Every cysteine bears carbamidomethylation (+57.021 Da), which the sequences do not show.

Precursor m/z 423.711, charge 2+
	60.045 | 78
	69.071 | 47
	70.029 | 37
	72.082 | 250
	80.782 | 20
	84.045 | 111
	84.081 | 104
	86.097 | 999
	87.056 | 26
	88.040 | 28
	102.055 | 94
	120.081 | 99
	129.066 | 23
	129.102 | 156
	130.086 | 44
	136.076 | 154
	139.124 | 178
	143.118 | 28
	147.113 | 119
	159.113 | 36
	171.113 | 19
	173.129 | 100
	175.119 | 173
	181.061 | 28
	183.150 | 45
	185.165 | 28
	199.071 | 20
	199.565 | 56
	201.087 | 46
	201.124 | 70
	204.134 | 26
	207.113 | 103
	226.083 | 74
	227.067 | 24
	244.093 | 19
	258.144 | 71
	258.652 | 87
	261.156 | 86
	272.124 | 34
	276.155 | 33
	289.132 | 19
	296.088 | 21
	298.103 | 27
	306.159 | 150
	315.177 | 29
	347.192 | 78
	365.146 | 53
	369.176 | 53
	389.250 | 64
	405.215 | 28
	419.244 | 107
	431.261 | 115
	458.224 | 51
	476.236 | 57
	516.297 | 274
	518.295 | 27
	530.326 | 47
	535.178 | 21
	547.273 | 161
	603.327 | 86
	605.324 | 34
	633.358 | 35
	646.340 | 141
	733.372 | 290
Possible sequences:
1) ENSPIMR (almost certain)
Modifications: none
Chemical formula: C34H59N11O12S
Bond coverage: 5 of 6
Neutral mass: 845.407 Da
Order not shown by the fragments: E1-N2
Peaks accounted for: 60.045 -> imm S, 84.045 -> imm E-H2O, 86.097 -> imm L/I, 87.056 -> imm N, 102.055 -> a1, 175.119 -> y1, 226.083 -> b2-H2O, 227.067 -> b2-NH3, 244.093 -> b2, 258.652 -> y4 2+, 289.132 -> y2-NH3, 306.159 -> y2, 419.244 -> y3, 516.297 -> y4, 603.327 -> y5
Another precursor seems to contribute: ISVAEAEK, 2+, precursor 423.73. Ions: 147.113 -> y1, 201.124 -> b2, 276.155 -> y2, 347.192 -> y3, 476.236 -> y4, 547.273 -> y5, 646.340 -> y6, 733.372 -> y7

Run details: Sample details: organism: Treponema phagedenis; material: cell pellet. Proteolysis was carried out with trypsin. Mass spectrometer: Q Exactive.